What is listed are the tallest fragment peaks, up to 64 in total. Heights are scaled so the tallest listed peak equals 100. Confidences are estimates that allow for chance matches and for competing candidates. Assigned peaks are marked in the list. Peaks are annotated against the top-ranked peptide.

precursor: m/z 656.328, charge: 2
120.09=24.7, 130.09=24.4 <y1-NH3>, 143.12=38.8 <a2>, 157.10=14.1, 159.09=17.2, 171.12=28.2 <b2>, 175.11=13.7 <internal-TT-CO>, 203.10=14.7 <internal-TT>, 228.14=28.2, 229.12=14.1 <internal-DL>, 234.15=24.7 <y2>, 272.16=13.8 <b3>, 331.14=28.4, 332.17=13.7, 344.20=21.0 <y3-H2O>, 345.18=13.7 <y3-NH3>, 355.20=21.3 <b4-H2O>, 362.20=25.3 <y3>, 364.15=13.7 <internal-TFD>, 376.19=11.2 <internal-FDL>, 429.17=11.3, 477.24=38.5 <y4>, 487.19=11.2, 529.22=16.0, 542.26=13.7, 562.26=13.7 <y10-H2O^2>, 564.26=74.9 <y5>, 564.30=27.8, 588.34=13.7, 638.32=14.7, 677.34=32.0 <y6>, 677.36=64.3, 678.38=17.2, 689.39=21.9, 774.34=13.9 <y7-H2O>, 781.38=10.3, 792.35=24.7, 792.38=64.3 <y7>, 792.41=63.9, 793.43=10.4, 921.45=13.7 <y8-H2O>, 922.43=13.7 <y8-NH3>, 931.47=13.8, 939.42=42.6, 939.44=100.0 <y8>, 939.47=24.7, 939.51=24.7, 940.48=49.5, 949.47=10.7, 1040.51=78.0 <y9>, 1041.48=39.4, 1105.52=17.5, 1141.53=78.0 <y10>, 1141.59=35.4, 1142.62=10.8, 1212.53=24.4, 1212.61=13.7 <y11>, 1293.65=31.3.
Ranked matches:
#1 VATTFDLSDQSK 99%
PTMs: none; Calculated monoisotopic mass: 1310.6354 Da; Intensity explained: 51%; Cleavages seen: 10 of 11; Measured neutral mass: 1310.641 Da; Order taken from the database: S11-K12

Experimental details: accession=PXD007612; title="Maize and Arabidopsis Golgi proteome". The study covers Arabidopsis thaliana and Zea mays. The peptides come from proteins digested with trypsin. Acquisition instrument: TripleTOF 5600.